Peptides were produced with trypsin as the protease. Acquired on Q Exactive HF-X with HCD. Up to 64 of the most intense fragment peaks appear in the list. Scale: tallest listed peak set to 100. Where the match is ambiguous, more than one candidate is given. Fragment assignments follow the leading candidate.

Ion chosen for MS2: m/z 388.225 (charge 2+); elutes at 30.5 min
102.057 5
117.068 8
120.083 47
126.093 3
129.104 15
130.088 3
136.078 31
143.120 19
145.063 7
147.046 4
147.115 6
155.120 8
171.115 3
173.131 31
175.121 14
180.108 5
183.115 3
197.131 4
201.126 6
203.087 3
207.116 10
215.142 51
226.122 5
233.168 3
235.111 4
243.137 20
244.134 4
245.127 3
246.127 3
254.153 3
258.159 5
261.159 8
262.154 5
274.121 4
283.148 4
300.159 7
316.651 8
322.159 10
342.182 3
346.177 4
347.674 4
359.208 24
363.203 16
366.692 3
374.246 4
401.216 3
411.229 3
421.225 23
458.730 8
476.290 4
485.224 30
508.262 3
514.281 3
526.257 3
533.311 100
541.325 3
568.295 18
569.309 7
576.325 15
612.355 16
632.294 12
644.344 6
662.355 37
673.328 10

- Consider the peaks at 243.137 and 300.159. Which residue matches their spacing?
  Between the peaks lies a gap of 57.022, matching glycine (G), for which the residue mass is 57.021.

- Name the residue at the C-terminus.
  R, that is, arginine.

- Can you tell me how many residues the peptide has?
  Residue count: 7.

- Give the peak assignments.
  102.057 (imm E), 175.121 (y1), 215.142 (a2), 243.137 (b2), 245.127 (y2-NH3), 262.154 (y2), 300.159 (b3), 346.177 (y3-NH3), 363.203 (y3), 476.290 (y4), 533.311 (y5), 644.344 (y6-H2O), 662.355 (y6)

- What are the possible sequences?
  1. LEGITSR, 99%

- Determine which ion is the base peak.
  m/z 533.311 corresponds to y5, i.e. the last 5 residues (GITSR), charge 1+.

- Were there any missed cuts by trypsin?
  No.

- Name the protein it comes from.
  Multifunctional fusion protein (murI, A0AB35FY57, Leuconostoc gelidum), residues 394 to 400 (shared; other genes: 1).